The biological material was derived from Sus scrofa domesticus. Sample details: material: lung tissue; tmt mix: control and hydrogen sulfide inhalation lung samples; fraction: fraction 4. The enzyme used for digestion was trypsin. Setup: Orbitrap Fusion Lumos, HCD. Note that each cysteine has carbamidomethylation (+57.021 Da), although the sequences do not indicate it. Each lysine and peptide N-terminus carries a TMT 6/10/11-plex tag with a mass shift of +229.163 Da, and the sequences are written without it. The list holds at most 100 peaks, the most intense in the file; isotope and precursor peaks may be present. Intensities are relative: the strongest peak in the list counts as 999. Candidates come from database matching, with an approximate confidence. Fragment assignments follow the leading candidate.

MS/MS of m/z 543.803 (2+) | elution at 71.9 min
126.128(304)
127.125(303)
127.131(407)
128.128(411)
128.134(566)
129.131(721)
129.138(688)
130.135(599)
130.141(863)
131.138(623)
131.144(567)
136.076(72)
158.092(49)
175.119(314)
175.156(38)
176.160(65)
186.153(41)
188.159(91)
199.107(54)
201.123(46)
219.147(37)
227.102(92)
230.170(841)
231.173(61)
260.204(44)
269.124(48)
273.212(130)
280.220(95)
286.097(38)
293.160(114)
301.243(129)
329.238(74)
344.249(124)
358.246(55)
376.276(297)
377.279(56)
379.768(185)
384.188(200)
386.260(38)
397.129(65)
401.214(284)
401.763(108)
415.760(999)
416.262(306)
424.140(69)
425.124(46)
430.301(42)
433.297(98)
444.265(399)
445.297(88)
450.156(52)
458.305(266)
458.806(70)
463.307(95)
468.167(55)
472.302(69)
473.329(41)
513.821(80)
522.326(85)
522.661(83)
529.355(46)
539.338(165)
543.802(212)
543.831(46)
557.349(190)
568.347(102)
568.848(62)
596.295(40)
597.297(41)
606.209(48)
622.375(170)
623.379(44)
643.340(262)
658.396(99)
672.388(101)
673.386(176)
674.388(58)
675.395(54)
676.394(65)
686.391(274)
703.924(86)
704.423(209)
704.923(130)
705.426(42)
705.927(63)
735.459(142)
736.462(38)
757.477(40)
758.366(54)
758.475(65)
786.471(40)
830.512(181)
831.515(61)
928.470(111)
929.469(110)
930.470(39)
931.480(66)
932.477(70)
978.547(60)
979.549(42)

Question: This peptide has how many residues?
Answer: Length: 7 residues.

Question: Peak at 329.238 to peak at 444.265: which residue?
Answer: The separation is 115.027, consistent with aspartate (D) at residue mass 115.027.

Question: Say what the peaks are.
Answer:
reporter ion 126.128
reporter ion 127.125
reporter ion 127.131
reporter ion 128.128
reporter ion 128.134
reporter ion 129.131
reporter ion 129.138
reporter ion 130.135
reporter ion 130.141
reporter ion 131.138
reporter ion 131.144
y1-NH3 158.092
y1 175.119
intact tag 230.170
intact tag 13C 231.173
a1 301.243
b1 329.238
y3-NH3 384.188
y3 401.214
b2 444.265
a3 529.355
b3-H2O 539.338
precursor²⁺ 543.802
b3 557.349
y5 643.340
a4 658.396
b4 686.391
y6 758.366

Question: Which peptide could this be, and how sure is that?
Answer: VDLEPER, probability 95%

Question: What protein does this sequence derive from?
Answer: RAP2C, member of RAS onco family (RAP2C, A0A8D1G5D9), residues 291 to 297; number of other genes with the same peptide: 2.